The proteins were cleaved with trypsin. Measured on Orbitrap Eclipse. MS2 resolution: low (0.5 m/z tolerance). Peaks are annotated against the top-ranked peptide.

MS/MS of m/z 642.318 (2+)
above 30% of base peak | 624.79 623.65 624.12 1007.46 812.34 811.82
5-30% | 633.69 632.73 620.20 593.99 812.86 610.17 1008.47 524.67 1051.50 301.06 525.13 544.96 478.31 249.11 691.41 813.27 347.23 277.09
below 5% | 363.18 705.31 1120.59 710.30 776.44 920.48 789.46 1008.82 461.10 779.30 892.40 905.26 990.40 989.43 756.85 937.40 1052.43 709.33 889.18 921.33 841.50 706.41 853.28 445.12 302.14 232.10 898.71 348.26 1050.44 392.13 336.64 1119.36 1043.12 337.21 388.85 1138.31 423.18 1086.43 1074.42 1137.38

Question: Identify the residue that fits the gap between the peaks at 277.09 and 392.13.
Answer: Gap: 115.04 | Match: aspartate (D) | Residue mass: 115.03

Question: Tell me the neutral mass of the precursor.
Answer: With 1.00728 as the proton mass, (m/z − 1.00728) × 2 = 1282.621 Da.

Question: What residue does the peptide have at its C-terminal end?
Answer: Residue: lysine (K).

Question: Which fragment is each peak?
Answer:
a2+	249.11
b2+	277.09
y3+	347.23
b3+	392.13
y6+	691.41
b7-NH3+	789.46
y8+	892.40
b8-NH3+	920.48
b8+	937.40
y9-H2O+	989.43
y9-NH3+	990.40
y9+	1007.46
y9+ isotope	1008.47

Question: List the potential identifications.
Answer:
1) YLDNSNVMTVK (0.99)

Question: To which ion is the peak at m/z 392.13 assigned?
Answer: The ion b3+ accounts for m/z 392.13: the first 3 residues (YLD), charge 1+.

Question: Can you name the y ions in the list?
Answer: y3, y6, y8 and y9.